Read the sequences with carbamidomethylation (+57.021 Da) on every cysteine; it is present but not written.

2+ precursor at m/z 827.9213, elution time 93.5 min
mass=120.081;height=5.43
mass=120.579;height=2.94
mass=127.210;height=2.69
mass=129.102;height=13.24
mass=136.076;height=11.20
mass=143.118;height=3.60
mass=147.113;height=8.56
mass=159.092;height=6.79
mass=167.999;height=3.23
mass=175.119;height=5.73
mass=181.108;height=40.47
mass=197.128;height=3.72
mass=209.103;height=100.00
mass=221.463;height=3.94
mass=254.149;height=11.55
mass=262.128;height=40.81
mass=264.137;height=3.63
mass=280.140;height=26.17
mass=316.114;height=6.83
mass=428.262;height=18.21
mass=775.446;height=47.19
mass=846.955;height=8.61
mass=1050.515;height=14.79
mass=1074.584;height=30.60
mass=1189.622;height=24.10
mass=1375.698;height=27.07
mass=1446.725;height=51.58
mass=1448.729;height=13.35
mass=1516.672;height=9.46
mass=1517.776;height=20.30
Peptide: HAAWDALDSLFPVGR
How sure: secure, 99%
Elemental formula: C76H111N21O21 | Precursor error: +1.0 ppm | Neutral mass: 1653.828 Da | Residues whose order the peaks leave open: A6-D8, S9-F11, P12-G14
Marked peaks: 175.119 is y1 | 428.262 is y4 | 775.446 is y7 | 1074.584 is y10 | 1189.622 is y11 | 1375.698 is y12 | 1446.725 is y13 | 1517.776 is y14 | 209.103 is b2 | 280.140 is b3 | 262.128 is b3-H2O | 181.108 is a2 | 197.128 is int(PV) | 254.149 is int(PVG) | 120.081 is immonium F | 159.092 is immonium W

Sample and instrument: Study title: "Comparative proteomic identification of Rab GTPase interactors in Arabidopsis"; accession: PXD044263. organism=Arabidopsis thaliana. Sample conditions: strain: Col-0; material: roots; treatment: naphthyl acetic acid; dose: 5 µM; time: 3 days after treatment (17 days growth); medium: 0.3x Murashige and Skoog, 1% sucrose, liquid; extract: anti-GFP co-immunoprecipitation of crosslinked microsomes. Proteolytic enzyme: trypsin. Instrument used: Q Exactive.